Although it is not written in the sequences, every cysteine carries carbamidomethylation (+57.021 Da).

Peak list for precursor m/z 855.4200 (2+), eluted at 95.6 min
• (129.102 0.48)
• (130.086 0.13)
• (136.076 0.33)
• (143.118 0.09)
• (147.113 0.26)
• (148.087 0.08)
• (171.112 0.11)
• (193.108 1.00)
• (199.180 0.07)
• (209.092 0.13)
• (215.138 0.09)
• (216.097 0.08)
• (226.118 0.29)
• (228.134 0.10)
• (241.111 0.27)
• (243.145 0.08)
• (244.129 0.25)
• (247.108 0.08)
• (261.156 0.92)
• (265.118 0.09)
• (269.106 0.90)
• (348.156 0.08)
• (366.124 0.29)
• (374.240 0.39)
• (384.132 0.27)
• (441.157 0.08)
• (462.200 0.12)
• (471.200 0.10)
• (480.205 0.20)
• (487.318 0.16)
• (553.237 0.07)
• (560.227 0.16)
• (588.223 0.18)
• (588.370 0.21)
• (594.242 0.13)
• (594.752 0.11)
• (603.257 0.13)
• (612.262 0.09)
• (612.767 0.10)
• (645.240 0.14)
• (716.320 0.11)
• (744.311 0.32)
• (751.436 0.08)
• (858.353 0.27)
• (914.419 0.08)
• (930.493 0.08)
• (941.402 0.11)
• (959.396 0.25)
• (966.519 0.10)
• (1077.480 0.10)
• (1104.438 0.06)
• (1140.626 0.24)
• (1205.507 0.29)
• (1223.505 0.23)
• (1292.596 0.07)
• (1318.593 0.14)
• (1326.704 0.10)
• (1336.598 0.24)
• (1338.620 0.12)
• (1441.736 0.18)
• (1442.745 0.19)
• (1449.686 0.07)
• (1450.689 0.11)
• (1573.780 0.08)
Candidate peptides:
1) HMDGFGVNTYTLINK	0.99
PTMs: none | Chemical formula: C76H116N20O23S | Theoretical neutral mass: 1708.8243 Da | Cleavages seen: 13 of 14 | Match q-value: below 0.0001 | Order not fixed by the main ion series: H1-M2
Fragment assignments:
• (129.102 0.48) y1-H2O+
• (130.086 0.13) y1-NH3+
• (136.076 0.33) imm(Y)
• (143.118 0.09) unknown
• (147.113 0.26) y1+
• (148.087 0.08) unknown
• (171.112 0.11) unknown
• (193.108 1.00) unknown
• (199.180 0.07) unknown
• (209.092 0.13) unknown
• (215.138 0.09) int TL
• (216.097 0.08) int NT
• (226.118 0.29) unknown
• (228.134 0.10) int IN
• (241.111 0.27) a2+
• (243.145 0.08) y2-H2O+
• (244.129 0.25) y2-NH3+
• (247.108 0.08) int TY-H2O
• (261.156 0.92) y2+
• (265.118 0.09) int TY
• (269.106 0.90) b2+
• (348.156 0.08) unknown
• (366.124 0.29) b3-H2O+
• (374.240 0.39) y3+
• (384.132 0.27) b3+
• (441.157 0.08) b4+
• (462.200 0.12) unknown
• (471.200 0.10) b9-H2O++
• (480.205 0.20) b9++
• (487.318 0.16) y4+
• (553.237 0.07) unknown
• (560.227 0.16) a5+
• (588.223 0.18) b5+
• (588.370 0.21) y5+
• (594.242 0.13) unknown
• (594.752 0.11) unknown
• (603.257 0.13) b11-H2O++
• (612.262 0.09) b11++
• (612.767 0.10) b11++ iso1
• (645.240 0.14) b6+
• (716.320 0.11) a7+
• (744.311 0.32) b7+
• (751.436 0.08) y6+
• (858.353 0.27) b8+
• (914.419 0.08) unknown
• (930.493 0.08) unknown
• (941.402 0.11) b9-H2O+
• (959.396 0.25) b9+
• (966.519 0.10) y8+
• (1077.480 0.10) unknown
• (1104.438 0.06) unknown
• (1140.626 0.24) unknown
• (1205.507 0.29) b11-H2O+
• (1223.505 0.23) b11+
• (1292.596 0.07) unknown
• (1318.593 0.14) b12-H2O+
• (1326.704 0.10) y12+
• (1336.598 0.24) b12+
• (1338.620 0.12) unknown
• (1441.736 0.18) y13+
• (1442.745 0.19) y13+ iso1
• (1449.686 0.07) b13+
• (1450.689 0.11) b13+ iso1
• (1573.780 0.08) unknown

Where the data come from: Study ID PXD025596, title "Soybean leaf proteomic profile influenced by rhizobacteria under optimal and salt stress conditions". Sampled organism(s): Glycine max. Conditions of this sample: material: leaf; setting: growth chamber, vermiculite; time: 28 days after planting. Digestion was done with trypsin. The mass spectrometer used for acquisition was Q Exactive HF.